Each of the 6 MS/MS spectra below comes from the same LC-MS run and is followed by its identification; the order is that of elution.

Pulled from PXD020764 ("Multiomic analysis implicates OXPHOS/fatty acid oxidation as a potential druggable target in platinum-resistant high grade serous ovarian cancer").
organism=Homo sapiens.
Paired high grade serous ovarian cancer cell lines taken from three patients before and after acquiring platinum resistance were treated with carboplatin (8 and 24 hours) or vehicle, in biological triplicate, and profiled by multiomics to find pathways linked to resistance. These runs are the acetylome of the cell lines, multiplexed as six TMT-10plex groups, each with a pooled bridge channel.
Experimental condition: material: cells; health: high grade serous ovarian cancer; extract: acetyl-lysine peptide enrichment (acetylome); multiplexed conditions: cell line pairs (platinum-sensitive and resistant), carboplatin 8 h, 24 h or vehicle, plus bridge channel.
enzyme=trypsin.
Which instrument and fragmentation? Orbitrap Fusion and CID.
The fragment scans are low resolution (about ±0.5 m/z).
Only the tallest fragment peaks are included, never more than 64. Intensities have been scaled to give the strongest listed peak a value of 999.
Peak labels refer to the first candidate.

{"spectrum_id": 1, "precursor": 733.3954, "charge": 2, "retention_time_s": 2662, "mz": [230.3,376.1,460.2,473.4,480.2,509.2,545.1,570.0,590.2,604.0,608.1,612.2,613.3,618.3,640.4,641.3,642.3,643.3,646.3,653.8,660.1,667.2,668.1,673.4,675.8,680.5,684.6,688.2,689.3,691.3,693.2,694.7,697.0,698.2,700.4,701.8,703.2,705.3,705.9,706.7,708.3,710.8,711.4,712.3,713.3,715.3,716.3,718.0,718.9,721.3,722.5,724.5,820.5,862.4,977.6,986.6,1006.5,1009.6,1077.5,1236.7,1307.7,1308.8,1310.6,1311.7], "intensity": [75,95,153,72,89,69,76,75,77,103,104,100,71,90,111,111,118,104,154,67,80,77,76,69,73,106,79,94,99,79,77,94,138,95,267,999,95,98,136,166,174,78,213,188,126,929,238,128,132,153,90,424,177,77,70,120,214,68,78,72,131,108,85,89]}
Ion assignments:
y4: 460.2
y6 +GE: 646.3
y8 +SE: 862.4
y9 +F: 1009.6
b4: 691.3
b5 +E: 820.5
b7 +GE: 1006.5
b8 +A: 1077.5
b4-H2O: 673.4
precursor-H2O(2+): 724.5
Top candidate: (+229.16)-GK(+42.01)FSEGEATLR, probability 90%

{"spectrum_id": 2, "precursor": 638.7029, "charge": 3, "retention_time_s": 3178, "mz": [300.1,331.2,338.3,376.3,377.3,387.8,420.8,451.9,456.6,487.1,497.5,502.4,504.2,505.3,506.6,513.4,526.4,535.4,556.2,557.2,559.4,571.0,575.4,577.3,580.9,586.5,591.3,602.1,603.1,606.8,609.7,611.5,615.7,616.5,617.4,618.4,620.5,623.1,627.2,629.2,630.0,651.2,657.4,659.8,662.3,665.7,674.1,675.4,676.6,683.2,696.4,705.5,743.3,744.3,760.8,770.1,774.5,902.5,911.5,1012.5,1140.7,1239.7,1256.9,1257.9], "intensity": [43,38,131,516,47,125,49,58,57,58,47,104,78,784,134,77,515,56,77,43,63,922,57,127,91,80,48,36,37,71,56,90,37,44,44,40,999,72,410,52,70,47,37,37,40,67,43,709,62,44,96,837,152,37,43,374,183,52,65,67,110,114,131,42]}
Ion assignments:
y1 +K(+229.16): 376.3
y2 +E: 505.3
y3 +K(+42.01): 675.4
y3(2+): 338.3
y4 +V: 774.5
y4(2+): 387.8
y6 +GA: 902.5
y6(2+): 451.9
y7(2+) +T: 502.4
y9(2+) +PA: 586.5
b1 +(+229.16)-T: 331.2
b5: 743.3
b7 +PA: 911.5
b8 +T: 1012.5
b8(2+): 506.6
b9(2+) +G: 535.4
b10 +A: 1140.7
b10(2+): 571.0
b11 +V: 1239.7
b11(2+): 620.5
b12(2+) +K(+42.01): 705.5
b13(2+) +E: 770.1
y3-H2O: 657.4
y9-H2O(2+): 577.3
b9-H2O(2+): 526.4
b11-H2O(2+): 611.5
b12-H2O(2+): 696.4
y1 13C: 377.3
y3 13C: 676.6
b5 13C: 744.3
Top candidate: (+229.16)-TPVTDPATGAVK(+42.01)EK(+229.16), probability 99%

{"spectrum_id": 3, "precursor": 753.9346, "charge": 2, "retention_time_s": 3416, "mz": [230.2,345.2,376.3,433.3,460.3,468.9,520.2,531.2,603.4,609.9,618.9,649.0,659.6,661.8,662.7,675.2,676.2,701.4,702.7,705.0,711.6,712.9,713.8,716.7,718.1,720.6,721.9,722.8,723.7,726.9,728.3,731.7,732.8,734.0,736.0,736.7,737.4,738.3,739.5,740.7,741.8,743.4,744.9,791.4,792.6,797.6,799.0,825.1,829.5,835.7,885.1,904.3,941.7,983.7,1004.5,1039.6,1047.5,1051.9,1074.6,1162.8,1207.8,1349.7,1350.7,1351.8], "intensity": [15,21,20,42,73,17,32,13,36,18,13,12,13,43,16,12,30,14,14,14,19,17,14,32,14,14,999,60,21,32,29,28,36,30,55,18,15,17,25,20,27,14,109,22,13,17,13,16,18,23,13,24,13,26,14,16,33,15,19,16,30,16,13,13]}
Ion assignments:
y2 +GK(+229.16): 433.3
y3 +K(+42.01): 603.4
y7: 1047.5
b1 +(+229.16)-D: 345.2
b2 +D: 460.3
b5 +AM(+15.99)L: 791.4
b6 +L: 904.3
precursor-H2O(2+): 744.9
Top candidate: (+229.16)-DDAM(+15.99)LLK(+42.01)GK(+229.16), probability 90%

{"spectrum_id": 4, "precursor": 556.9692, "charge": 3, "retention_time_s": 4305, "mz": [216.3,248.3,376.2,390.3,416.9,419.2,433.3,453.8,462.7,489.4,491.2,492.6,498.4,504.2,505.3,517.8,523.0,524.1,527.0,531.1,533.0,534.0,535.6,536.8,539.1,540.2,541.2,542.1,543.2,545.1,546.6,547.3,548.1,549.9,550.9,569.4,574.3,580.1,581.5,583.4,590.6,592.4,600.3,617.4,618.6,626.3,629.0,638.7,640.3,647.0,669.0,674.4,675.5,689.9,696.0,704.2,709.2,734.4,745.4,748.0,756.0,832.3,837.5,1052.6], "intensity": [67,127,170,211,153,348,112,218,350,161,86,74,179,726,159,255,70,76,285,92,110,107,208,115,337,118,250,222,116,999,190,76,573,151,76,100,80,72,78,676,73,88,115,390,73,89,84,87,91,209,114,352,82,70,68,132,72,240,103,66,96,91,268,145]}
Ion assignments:
y4: 390.3
y5 +N: 504.2
y6 +I: 617.4
y7 +Q: 745.4
y8 +S: 832.3
y8(2+): 416.9
y9(2+) +Y: 498.4
b4: 674.4
b5 +Y: 837.5
b5(2+): 419.2
b6(2+) +S: 462.7
b7 +Q: 1052.6
b7(2+): 527.0
b8(2+) +I: 583.4
b9(2+) +N: 640.3
b10(2+) +G: 669.0
b12(2+) +AS: 748.0
y6-NH3: 600.3
y9-H2O(2+): 489.4
b6-H2O(2+): 453.8
b7-H2O(2+): 517.8
b8-H2O(2+): 574.3
y5 13C: 505.3
b4 13C: 675.5
Top candidate: (+229.16)-LTVMYSQINGASR, probability 99%

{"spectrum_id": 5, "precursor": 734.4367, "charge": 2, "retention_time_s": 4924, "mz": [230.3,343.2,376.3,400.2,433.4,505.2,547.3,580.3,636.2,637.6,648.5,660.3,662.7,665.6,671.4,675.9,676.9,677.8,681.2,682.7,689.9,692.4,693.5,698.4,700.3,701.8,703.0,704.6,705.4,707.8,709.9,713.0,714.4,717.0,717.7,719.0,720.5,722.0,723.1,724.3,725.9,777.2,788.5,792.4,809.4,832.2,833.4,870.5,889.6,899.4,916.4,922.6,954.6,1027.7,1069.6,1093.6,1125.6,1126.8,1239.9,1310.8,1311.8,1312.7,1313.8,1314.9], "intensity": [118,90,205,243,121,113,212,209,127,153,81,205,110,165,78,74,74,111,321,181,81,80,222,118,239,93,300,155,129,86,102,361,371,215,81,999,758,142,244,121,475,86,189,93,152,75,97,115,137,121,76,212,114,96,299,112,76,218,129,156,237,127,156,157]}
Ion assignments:
y1 +K(+229.16): 376.3
y2 +E: 505.2
y3 +M: 636.2
y7: 1125.6
b1 +(+229.16)-I: 343.2
b5: 832.2
y4-H2O: 788.5
Top candidate: (+229.16)-ITAFK(+42.01)MEK(+229.16), probability 90%

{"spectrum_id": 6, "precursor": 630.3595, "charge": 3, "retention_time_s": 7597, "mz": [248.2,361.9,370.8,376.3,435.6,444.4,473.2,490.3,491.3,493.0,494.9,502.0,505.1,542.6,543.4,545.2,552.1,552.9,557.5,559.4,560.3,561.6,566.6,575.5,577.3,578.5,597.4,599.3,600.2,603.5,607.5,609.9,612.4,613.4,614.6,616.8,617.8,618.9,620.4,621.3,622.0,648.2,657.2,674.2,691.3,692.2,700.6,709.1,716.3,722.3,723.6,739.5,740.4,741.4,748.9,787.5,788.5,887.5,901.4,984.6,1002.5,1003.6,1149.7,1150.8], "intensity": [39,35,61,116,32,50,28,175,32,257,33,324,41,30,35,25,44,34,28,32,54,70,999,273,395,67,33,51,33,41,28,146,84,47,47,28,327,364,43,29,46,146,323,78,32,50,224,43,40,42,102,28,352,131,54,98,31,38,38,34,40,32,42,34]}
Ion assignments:
y1 +K(+229.16): 376.3
y2 +N: 490.3
y3 +S: 577.3
y4 +Y: 740.4
y5 +F: 887.5
y6(2+) +T: 494.9
b5: 787.5
b7 +NT: 1002.5
b7(2+): 502.0
b8 +F: 1149.7
b8(2+): 575.5
b9(2+) +Y: 657.2
b10(2+) +S: 700.6
y2-NH3: 473.2
y3-H2O: 559.4
y3-NH3: 560.3
b7-H2O: 984.6
b7-H2O(2+): 493.0
b8-H2O(2+): 566.6
b9-H2O(2+): 648.2
y2 13C: 491.3
y3 13C: 578.5
y4 13C: 741.4
b5 13C: 788.5
b7 13C: 1003.6
b8 13C: 1150.8
Top candidate: (+229.16)-MSLIINTFYSNK(+229.16), probability 99%